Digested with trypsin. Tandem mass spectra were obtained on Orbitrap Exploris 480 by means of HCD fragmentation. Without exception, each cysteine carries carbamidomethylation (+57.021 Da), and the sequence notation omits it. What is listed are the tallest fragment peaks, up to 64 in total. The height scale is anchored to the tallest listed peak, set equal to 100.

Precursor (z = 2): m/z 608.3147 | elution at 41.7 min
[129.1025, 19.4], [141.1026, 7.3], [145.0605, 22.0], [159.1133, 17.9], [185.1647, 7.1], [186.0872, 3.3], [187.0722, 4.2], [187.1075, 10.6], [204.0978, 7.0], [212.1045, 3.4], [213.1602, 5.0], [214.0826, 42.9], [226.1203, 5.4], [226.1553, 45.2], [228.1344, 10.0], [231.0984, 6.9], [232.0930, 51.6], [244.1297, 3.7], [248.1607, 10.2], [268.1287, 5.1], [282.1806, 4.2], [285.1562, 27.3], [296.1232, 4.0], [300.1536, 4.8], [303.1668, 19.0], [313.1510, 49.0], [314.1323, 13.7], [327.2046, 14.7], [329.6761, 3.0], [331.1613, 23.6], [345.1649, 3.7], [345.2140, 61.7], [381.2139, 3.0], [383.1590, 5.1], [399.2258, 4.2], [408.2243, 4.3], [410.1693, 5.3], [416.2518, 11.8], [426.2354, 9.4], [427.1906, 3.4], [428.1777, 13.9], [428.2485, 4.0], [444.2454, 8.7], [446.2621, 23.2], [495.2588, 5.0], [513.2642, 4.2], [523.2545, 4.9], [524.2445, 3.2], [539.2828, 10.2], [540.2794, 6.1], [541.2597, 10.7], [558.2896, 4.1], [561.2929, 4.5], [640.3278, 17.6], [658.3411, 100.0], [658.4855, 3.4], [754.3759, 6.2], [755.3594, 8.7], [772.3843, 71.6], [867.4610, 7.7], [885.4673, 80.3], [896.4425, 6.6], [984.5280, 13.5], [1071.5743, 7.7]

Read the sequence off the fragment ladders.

The neutral mass calculated from the precursor m/z 608.3147 and charge 2+ is 1214.615 Da.

y series from the C-terminal end, starting value H2O + H+ (19.018):
y2 248.1607: +229.1429 = possibly K + T
y3 345.2140: +97.0533 = P
y4 446.2621: +101.0481 = T
y5 561.2929: +115.0308 = D
y6 658.3411: +97.0482 = P
y7 772.3843: +114.0432 = N
y8 885.4673: +113.0830 = L/I
y9 984.5280: +99.0607 = V
y10 1071.5743: +87.0463 = S
Mass difference, last y ion to MH+: 144.05 = possibly G + S

Beginning at a proton (1.007), read the b ions from the N-terminus:
b2 145.0605: +144.0532 = possibly G + S
b3 232.0930: +87.0325 = S
b4 331.1613: +99.0683 = V
b5 444.2454: +113.0841 = L/I
b6 558.2896: +114.0442 = N

Combined: <gap 144.0532>SVLNPDTP<gap 229.1429>. These steps give only the mass of each gap. Mass does not tell L from I, so L stands for either.

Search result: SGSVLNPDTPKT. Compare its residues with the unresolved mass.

SG accounts for the 144.0532 gap (calc. 144.053).
KT accounts for the 229.1429 gap (calc. 229.143).
Peptide mass: 1214.614 Da (calculated).

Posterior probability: 99%
Matched peaks:
- 248.1607: y2
- 345.2140: y3
- 446.2621: y4
- 561.2929: y5
- 658.3411: y6
- 329.6761: y6^2
- 772.3843: y7
- 885.4673: y8
- 984.5280: y9
- 1071.5743: y10
- 145.0605: b2
- 232.0930: b3
- 331.1613: b4
- 444.2454: b5
- 558.2896: b6
- 327.2046: y3-18
- 428.2485: y4-18
- 640.3278: y6-18
- 754.3759: y7-18
- 755.3594: y7-17
- 867.4610: y8-18
- 214.0826: b3-18
- 313.1510: b4-18
- 426.2354: b5-18
- 540.2794: b6-18
- 541.2597: b6-17
- 204.0978: a3
- 303.1668: a4
- 416.2518: a5
- 159.1133: SV-28 internal
- 185.1647: VL-28 internal
- 187.1075: SV internal
- 212.1045: NP internal
- 213.1602: VL internal
- 226.1203: GSV-18 internal
- 226.1553: PK internal
- 228.1344: LN internal
- 244.1297: GSV internal
- 296.1232: PDT-18 internal
- 314.1323: PDT internal
- 428.1777: NPDT internal
- 539.2828: PDTPK internal